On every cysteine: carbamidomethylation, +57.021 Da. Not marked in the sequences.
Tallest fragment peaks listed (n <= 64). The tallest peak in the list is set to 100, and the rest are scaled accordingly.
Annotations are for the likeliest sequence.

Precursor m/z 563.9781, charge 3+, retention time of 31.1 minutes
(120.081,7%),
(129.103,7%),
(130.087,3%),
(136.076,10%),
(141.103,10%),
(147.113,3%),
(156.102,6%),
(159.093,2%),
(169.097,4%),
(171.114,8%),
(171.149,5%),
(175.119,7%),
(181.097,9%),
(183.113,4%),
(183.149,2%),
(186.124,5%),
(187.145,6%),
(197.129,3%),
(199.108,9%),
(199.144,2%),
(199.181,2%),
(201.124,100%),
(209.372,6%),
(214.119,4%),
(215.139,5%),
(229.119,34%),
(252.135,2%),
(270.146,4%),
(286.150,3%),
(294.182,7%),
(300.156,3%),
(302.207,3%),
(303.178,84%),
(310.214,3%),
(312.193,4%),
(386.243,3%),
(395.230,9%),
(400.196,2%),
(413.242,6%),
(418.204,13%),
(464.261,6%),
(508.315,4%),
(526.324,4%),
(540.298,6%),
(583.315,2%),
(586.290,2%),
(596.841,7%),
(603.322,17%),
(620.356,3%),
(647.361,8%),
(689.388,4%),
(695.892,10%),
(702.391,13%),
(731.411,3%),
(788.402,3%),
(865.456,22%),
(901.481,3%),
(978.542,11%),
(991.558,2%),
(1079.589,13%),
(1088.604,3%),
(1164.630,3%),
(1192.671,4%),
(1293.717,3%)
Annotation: y1 +R = 175.119, y2 +Q = 303.178, y3 +N[Deamidated] = 418.204, y5 +GK = 603.322, y6 +V = 702.391, y7 +Y = 865.456, y8 +L = 978.542, y9 +T = 1079.589, y9++ = 540.298, y10 +L = 1192.671, y10++ = 596.841, y11 +T = 1293.717, y11++ = 647.361, y12++ +P = 695.892, y12+++ = 464.261, y13++ +A = 731.411, b2 +DI = 229.119, b3 +A = 300.156, y2-NH3 = 286.150, y3-H2O = 400.196, y5-NH3 = 586.290, a2 = 201.124, internal-AP-CO = 141.103, internal-AP = 169.097, internal-PT-CO = 171.114, internal-PT-H2O = 181.097, internal-GK = 186.124, internal-TL-CO = 187.145, internal-TL-H2O = 197.129, internal-PT = 199.108, internal-TL = 215.139, internal-APT-H2O = 252.135, internal-APT = 270.146, internal-PTL-H2O = 294.182, internal-PTL = 312.193, internal-PTLT = 413.242, internal-PTLTL = 526.324, internal-PTLTLY = 689.388, imm Y = 136.076
Best candidate: DIAPTLTLYVGKN[Deamidated]QR
Chance of being right: 0.98
Modified residues: deamidation on N13
Elemental formula: C75H124N20O24
Theoretical neutral mass: 1688.9097 Da
Error: +1.6 ppm
Explained intensity: 84%
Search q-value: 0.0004
Measured neutral mass: 1688.912 Da
Residues the ladder does not order: D1-I2, G11-K12

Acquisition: This sample is of Ursus arctos arctos origin. Peptides were generated by digestion with trypsin. The instrument was Q Exactive HF, and the fragmentation method was HCD.